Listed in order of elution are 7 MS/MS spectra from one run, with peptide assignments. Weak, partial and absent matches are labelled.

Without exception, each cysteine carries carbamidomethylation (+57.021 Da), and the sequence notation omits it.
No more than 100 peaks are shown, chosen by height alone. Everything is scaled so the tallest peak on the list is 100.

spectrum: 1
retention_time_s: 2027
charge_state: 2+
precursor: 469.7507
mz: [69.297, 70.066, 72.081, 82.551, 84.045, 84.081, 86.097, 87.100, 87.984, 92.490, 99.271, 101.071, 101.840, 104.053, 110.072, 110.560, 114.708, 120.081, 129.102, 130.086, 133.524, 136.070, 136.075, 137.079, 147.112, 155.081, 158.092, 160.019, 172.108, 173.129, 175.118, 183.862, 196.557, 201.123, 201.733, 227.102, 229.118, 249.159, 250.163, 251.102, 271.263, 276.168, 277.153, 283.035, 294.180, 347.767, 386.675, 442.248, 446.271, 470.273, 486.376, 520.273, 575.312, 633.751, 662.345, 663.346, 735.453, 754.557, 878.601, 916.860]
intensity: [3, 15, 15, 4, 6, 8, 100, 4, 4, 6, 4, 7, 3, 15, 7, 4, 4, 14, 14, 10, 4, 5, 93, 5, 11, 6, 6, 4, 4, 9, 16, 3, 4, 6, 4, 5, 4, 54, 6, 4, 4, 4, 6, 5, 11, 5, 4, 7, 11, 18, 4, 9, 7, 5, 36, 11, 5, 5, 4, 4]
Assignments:
175.118 → y1+
446.271 → y4+
575.312 → y5+
662.345 → y6+
277.153 → b2+
158.092 → y1-NH3+
249.159 → a2+
173.129 → int SL-CO
201.123 → int SL
251.102 → int YS
84.045 → imm(E-H2O)
86.097 → imm(L/I)
136.075 → imm(Y)
87.100 → imm(L/I) isotope
137.079 → imm(Y) isotope
250.163 → a2+ isotope
663.346 → y6+ isotope
Proposed sequence: LYSESLAR
Match probability: 0.55

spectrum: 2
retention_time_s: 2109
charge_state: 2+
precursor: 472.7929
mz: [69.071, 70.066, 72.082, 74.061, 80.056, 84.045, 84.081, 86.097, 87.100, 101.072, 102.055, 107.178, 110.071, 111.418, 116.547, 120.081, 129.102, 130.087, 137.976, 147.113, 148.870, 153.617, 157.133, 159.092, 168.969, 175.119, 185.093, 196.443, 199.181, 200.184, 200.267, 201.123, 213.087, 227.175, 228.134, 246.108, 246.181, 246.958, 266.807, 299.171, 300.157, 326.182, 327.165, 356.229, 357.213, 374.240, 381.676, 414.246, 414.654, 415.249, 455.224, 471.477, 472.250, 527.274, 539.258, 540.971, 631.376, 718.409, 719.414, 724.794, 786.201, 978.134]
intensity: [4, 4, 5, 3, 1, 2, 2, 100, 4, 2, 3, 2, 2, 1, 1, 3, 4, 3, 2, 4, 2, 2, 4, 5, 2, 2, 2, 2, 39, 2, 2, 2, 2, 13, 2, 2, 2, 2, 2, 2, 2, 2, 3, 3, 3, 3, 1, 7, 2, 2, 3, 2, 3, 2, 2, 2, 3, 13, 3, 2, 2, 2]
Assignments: none made
Proposed sequence: unknown

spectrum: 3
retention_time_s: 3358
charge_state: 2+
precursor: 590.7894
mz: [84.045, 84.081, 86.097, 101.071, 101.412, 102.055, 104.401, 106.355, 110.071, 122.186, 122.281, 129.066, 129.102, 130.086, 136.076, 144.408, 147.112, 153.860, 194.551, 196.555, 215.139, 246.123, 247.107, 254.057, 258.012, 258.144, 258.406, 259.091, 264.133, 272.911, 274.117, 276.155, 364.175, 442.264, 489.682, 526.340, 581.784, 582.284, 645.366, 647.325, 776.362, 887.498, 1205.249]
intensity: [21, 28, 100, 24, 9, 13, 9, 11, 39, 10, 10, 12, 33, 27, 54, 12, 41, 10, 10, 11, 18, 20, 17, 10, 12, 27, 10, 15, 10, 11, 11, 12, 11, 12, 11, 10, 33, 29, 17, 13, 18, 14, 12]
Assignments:
147.112 → y1+
276.155 → y2+
647.325 → y5+
776.362 → y6+
129.102 → y1-H2O+
130.086 → y1-NH3+
258.144 → y2-H2O+
274.117 → b2-H2O+
101.071 → a1+
264.133 → a2+
581.784 → precursor-H2O++
259.091 → int EE
84.045 → imm(E-H2O)
84.081 → imm(K-NH3)
86.097 → imm(L/I)
102.055 → imm(E)
136.076 → imm(Y)
582.284 → precursor-H2O++ isotope
Proposed sequence: QYLEEELEK
Match probability: 0.85
Mods: none | Source protein: Kynureninase (KYNU, A0A671YWE1) | Residues: 90-98

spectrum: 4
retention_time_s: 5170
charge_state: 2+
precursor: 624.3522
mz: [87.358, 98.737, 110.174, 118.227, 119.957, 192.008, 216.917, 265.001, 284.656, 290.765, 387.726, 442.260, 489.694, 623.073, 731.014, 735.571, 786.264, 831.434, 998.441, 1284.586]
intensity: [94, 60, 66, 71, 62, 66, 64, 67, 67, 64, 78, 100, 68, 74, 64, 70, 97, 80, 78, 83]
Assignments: none made
Proposed sequence: unassigned

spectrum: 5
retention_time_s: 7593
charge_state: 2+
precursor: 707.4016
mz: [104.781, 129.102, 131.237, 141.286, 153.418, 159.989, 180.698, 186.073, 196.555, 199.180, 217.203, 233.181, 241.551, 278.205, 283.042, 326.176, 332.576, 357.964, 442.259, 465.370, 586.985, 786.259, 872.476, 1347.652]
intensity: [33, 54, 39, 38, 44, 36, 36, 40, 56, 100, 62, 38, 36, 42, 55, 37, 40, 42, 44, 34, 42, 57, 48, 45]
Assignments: none made
Proposed sequence: none found

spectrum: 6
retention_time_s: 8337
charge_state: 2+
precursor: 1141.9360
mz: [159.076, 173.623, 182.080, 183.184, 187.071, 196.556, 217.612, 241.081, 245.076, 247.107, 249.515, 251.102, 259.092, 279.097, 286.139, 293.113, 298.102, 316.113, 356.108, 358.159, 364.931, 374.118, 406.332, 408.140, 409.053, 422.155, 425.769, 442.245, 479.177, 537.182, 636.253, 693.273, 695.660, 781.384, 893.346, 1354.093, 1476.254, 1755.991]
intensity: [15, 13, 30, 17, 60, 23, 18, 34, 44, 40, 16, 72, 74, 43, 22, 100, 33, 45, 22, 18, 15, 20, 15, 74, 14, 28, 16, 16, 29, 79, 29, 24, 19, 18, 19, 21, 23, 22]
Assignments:
182.080 → y1+
279.097 → b2+
408.140 → b3+
537.182 → b4+
636.253 → b5+
693.273 → b6+
293.113 → y2-H2O+
422.155 → y3-H2O+
479.177 → y4-H2O+
251.102 → a2+
159.076 → int EG-CO
187.071 → int EG
241.081 → int EE-H2O
245.076 → int ED
259.092 → int EE
286.139 → int EVG
298.102 → int EEG-H2O
316.113 → int EEG
356.108 → int EED-H2O
358.159 → int EEV
374.118 → int EED
Proposed sequence: DYEEVGIDSFEEDEEGEEY
Match probability: 0.90
Mods: none | Source protein: Tubulin alpha chain (TUBA4A, A0A671Z4W3) | Residues: 432-450

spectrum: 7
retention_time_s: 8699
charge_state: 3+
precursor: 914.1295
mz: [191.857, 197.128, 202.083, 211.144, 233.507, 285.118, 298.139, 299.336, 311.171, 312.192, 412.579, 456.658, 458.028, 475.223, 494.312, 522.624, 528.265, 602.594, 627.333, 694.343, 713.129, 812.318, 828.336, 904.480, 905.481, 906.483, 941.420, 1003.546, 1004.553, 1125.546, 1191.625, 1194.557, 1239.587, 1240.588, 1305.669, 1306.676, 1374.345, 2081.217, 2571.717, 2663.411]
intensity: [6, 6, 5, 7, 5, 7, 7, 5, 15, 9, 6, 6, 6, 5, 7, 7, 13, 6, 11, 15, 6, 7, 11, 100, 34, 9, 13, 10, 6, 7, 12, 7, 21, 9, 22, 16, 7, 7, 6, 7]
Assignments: none made
Proposed sequence: unknown

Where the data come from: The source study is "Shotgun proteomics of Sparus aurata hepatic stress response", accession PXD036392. Material from Sparus aurata was analysed. Sample conditions: material: liver; trial: overcrowding; time: 54 days. The proteins underwent trypsin digestion. What were the spectra measured on? Q Exactive.